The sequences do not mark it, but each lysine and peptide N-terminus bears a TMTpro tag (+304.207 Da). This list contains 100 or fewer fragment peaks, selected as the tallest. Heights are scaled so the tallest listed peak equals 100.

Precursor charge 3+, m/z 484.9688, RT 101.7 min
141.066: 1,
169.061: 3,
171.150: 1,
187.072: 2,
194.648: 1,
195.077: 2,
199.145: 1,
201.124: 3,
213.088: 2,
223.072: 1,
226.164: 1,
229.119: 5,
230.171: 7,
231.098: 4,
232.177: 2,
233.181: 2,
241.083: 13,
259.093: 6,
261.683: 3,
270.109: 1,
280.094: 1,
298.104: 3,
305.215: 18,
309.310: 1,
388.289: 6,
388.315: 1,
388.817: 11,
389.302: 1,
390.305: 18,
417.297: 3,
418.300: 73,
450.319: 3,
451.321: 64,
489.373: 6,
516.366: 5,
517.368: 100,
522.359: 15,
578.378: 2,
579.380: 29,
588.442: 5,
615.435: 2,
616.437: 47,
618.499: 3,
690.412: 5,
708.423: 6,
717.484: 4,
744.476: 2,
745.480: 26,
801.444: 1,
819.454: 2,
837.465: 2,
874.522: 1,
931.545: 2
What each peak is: 169.061 internal EG-H2O, 171.150 internal VV-CO, 187.072 internal EG, 199.145 internal VV, 201.124 internal VE-CO, 226.164 y(1)^2+, 229.119 internal VE, 231.098 internal EE-CO, 241.083 internal EE-H2O, 259.093 internal EE, 261.683 y(2)^2+, 305.215 cleaved tag, 390.305 a(1), 418.300 b(1), 451.321 y(1), 489.373 a(2), 517.368 b(2), 522.359 y(2), 579.380 y(3), 588.442 a(3), 616.437 b(3), 690.412 y(4)-H2O, 708.423 y(4), 717.484 a(4), 745.480 b(4), 819.454 y(5)-H2O, 837.465 y(5), 874.522 b(5), 931.545 b(6)
Sequence: IVVEEGAK
Match confidence: 0.99
Next best: -
PTMs: only the fixed ones | Share of listed intensity explained: 88% | Cleavages seen: 7 of 7 | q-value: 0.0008 | Protein match: Pyruvate dehydrogenase protein X component, mitochondrial (Pdhx, Q8BKZ9) | Organism: Mus musculus | Precursor neutral mass: 1451.885 Da

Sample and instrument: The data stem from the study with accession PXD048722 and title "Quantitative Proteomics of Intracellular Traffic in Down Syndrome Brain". Sample: Mus musculus. Sample details: strain: Ts65Dn x B6C3F1 offspring; material: cerebral cortex synaptic fraction; extract: Triton-insoluble synaptic fraction. Digestion was done with trypsin. The instrument in this experiment was Orbitrap Fusion.